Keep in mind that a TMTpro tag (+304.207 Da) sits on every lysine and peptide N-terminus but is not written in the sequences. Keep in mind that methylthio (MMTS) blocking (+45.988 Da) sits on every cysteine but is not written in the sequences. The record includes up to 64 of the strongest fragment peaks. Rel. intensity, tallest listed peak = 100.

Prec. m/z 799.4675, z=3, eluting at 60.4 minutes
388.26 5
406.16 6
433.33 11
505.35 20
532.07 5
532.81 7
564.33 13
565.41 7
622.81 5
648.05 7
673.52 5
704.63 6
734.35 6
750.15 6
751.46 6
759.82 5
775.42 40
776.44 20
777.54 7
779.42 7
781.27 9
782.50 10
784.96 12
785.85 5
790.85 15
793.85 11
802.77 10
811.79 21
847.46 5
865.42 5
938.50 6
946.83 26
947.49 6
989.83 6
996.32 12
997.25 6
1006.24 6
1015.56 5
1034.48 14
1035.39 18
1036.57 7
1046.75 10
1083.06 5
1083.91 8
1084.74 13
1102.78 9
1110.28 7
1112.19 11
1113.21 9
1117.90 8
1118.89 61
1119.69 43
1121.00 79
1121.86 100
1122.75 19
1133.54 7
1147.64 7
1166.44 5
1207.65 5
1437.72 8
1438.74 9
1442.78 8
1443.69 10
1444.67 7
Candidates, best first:
#1 TVPATSQLSKPGTTMLR - 90%
Mods: only the fixed ones; Precursor error: +2.2 ppm; Share of listed intensity explained: 23%; Bond coverage: 7 of 16; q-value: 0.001; Protein match: YEATS domain-containing protein 2 (YEATS2, Q9ULM3); Residues: 931-947; Stretches of unproven order: P3-A4, T5-Q7, P11-R17
What each peak is: y7 at 775.42, y8 at 1207.65, y9 2+ at 648.05, y10 2+ at 704.63, y15 2+ at 946.83, y16 2+ at 996.32, b1 at 406.16, b2 at 505.35, b4 at 673.52, b8-H2O at 1084.74, b10 2+ or y12 2+ at 811.79, b8 or b16-H2O 2+ at 1102.78, p-H2O 3+ at 793.85, y7 isotope at 776.44

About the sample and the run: Derived from Homo sapiens. Streptavidin pull-down of biotinylated proteins, on-bead LysC/trypsin digestion, TMTpro 16-plex labelling, high-pH reversed-phase fractionation into 5 fractions; nanoLC C18 on Orbitrap Fusion Lumos, SPS-MS3 reporter quantitation. The sample: strain: neuroblastoma cell line expressing inducible ALK-BirA*; material: cells; extract: streptavidin pull-down of biotinylated proteins. Enzyme used for proteolysis: trypsin. Instrument = Orbitrap Fusion Lumos; fragmentation = CID. Fragment tolerance: 0.5 m/z.